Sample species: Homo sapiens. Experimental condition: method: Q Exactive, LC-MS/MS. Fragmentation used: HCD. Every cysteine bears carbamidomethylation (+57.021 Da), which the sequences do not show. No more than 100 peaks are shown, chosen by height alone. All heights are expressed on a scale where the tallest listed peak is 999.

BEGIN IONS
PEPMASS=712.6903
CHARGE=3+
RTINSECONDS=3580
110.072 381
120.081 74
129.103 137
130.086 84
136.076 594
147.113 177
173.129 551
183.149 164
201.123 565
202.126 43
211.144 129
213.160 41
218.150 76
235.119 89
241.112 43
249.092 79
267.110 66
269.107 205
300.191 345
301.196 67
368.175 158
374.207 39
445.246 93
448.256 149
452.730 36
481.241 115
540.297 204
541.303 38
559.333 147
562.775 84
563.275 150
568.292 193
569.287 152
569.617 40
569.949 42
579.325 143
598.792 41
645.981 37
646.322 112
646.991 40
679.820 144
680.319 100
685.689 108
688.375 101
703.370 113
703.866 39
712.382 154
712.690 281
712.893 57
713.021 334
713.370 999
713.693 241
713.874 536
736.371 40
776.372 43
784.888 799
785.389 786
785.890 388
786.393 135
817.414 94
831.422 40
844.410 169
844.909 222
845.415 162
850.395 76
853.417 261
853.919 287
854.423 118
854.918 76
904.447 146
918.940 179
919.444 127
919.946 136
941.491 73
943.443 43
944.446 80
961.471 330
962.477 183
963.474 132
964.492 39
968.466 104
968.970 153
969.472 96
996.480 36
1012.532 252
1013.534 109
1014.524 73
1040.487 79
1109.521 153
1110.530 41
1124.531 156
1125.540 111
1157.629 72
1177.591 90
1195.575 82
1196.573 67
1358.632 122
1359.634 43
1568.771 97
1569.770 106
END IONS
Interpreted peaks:
| m/z | ion |
|---|---|
| 110.072 | imm(H) |
| 129.103 | y1-H2O |
| 130.086 | y1-NH3 |
| 136.076 | imm(Y) |
| 147.113 | y1 |
| 173.129 | a2 |
| 183.149 | int. PI-CO |
| 201.123 | b2 |
| 202.126 | b2+i |
| 211.144 | int. PI |
| 213.160 | int. LV |
| 235.119 | int. HP |
| 241.112 | int. MH-CO |
| 269.107 | int. MH |
| 300.191 | b3 |
| 301.196 | b3+i |
| 368.175 | int. VMH |
| 374.207 | int. PIY |
| 445.246 | int. PIYA |
| 452.730 | y7²⁺ |
| 481.241 | y8²⁺ |
| 540.297 | a5 |
| 541.303 | a5+i |
| 559.333 | y4 |
| 562.775 | y9²⁺ |
| 568.292 | b5 |
| 645.981 | y16³⁺ |
| 679.820 | y11²⁺ |
| 680.319 | y11²⁺+i |
| 688.375 | y5 |
| 712.690 | precursor³⁺ |
| 713.021 | precursor³⁺+i |
| 736.371 | y12²⁺ |
| 776.372 | y13-NH3²⁺ |
| 784.888 | y13²⁺ |
| 785.389 | y13²⁺+i |
| 785.890 | y13²⁺+2i |
| 786.393 | y13²⁺+3i |
| 817.414 | y6 |
| 844.410 | y14-H2O²⁺ |
| 844.909 | y14-NH3²⁺ |
| 845.415 | y14-NH3²⁺+i |
| 853.417 | y14²⁺ |
| 853.919 | y14²⁺+i |
| 854.423 | y14²⁺+2i |
| 854.918 | y14²⁺+3i |
| 904.447 | y7 |
| 918.940 | y15²⁺ |
| 919.444 | y15²⁺+i |
| 919.946 | y15²⁺+2i |
| 941.491 | b8 |
| 944.446 | y8-NH3 |
| 961.471 | y8 |
| 962.477 | y8+i |
| 963.474 | y8+2i |
| 968.466 | y16²⁺ |
| 968.970 | y16²⁺+i |
| 969.472 | y16²⁺+2i |
| 1012.532 | b9 |
| 1013.534 | b9+i |
| 1124.531 | y9 |
| 1125.540 | y9+i |
| 1195.575 | y10 |
| 1196.573 | y10+i |
| 1358.632 | y11 |
| 1359.634 | y11+i |
| 1568.771 | y13 |
| 1569.770 | y13+i |
Putative IDs: {"SLVMHPIYAYGSEEQRQK": 0.99}
Calculated mass: 2135.0470 Da
Share of listed intensity explained: 75%
Protein match: Glutaryl-CoA dehydrogenase, mitochondrial (GCDH, Q92947)
Measured neutral mass: 2135.049 Da
Order taken from the database: S1-L2, Q15-Q17